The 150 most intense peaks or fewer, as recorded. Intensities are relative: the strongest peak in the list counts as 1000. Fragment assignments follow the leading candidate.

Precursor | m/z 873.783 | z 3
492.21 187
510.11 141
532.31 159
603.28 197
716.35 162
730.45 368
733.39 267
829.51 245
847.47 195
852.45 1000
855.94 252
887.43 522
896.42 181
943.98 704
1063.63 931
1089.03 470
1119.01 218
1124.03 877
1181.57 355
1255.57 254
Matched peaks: 1063.63 (y11), 1124.03 (b22^2), 943.98 (y19^2), 887.43 (y18^2), 730.45 (y8), 733.39 (b6), 829.51 (y9), 603.28 (b5-NH3), 492.21 (TEFN internal), 532.31 (y11^2)
ID: KTEFNILSGTSM[+15.9949]AC[+57.0215]PHVSGAAALLK [90%]
Mods: oxidation on M12 and carbamidomethylation on C14 | Formula: C113H187N31O36S2 | Share of listed intensity explained: 58% | Bond coverage: 6 of 24 | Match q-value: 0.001 | Protein: Subtilisin-like protease SBT1.6 (SBT1.6, O49607) | Order not shown by the fragments: K1-I6, S8-C14, P15-H16, S18-A22, L23-K25

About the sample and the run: The sample was taken from Arabidopsis thaliana. The sample: material: rosette leaf, StrepTactin affinity eluate. The enzyme used for digestion was trypsin. Run on Q Exactive.